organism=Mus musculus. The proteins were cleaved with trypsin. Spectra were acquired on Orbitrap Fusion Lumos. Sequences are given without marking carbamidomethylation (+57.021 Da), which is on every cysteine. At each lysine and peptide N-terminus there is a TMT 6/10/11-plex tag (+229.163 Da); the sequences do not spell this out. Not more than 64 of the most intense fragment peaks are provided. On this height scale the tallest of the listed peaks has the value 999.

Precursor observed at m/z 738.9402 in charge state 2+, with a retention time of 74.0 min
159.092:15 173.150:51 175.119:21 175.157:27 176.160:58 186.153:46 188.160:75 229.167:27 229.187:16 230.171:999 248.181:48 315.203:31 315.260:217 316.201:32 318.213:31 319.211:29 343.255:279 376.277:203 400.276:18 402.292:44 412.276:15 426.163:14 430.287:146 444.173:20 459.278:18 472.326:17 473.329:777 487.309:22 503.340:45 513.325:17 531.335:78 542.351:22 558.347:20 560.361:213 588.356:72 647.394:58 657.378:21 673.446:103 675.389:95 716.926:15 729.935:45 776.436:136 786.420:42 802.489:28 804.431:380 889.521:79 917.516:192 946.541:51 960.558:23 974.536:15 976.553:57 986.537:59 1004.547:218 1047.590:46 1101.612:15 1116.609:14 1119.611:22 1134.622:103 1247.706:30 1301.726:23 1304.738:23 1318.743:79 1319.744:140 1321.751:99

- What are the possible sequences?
  LSTGSELSPK [99%]

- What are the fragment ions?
  230.171 whole tag, 315.260 a1+, 343.255 b1+, 376.277 y1+, 402.292 a2+, 412.276 b2-H2O+, 430.287 b2+, 473.329 y2+, 503.340 a3+, 513.325 b3-H2O+, 531.335 b3+, 542.351 y3-H2O+, 560.361 y3+, 588.356 b4+, 647.394 a5+, 657.378 b5-H2O+, 673.446 y4+, 675.389 b5+, 729.935 precursor-H2O++, 776.436 a6+, 786.420 b6-H2O+, 802.489 y5+, 804.431 b6+, 889.521 y6+, 917.516 b7+, 946.541 y7+, 976.553 a8+, 986.537 b8-H2O+, 1004.547 b8+, 1047.590 y8+, 1116.609 y9-H2O+, 1134.622 y9+

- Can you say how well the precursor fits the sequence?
  Computed m/z 738.9373, giving +3.9 ppm error.